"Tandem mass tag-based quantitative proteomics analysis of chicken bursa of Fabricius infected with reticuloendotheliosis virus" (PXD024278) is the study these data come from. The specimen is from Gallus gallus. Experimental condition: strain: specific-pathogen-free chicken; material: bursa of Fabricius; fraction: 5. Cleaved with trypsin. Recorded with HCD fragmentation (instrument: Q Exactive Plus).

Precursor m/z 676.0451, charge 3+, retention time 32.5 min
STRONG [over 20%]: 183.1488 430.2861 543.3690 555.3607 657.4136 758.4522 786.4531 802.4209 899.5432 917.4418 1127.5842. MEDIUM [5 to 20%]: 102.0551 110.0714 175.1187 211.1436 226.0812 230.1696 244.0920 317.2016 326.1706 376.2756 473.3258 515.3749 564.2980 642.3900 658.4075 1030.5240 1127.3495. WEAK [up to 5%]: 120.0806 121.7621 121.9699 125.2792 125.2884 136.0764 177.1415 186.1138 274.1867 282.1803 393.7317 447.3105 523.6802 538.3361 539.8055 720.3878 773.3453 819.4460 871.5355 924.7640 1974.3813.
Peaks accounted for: imm(E) 102.0551 | y1 175.1187 | LP-CO internal 183.1488 | LP internal 211.1436 | NE-H2O internal 226.0812 | whole tag 230.1696 | NE internal 244.0920 | y2 274.1867 | PAL internal 282.1803 | b1 317.2016 | PLD internal 326.1706 | b2 430.2861 | a3 515.3749 | y5-NH3 538.3361 | b3 543.3690 | y5 555.3607 | y10 2+ 564.2980 | y6 642.3900 | b4 657.4136 | b5 786.4531 | y7 802.4209 | b6 899.5432 | y8 917.4418 | y9 1030.5240 | y10 1127.5842
Ranking:
* [TMT6plex]-SLLNELPLDC[Carbamidomethyl]SPALVR	secure
Molecular formula: C86[13C]4H153N22[15N]O27S
Calculated monoisotopic mass: 2025.1132 Da
Precursor error: +0.2 ppm
Intensity explained: 81%
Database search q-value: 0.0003
Observed mass: 2025.113 Da
Residues whose order the peaks leave open: P12-L14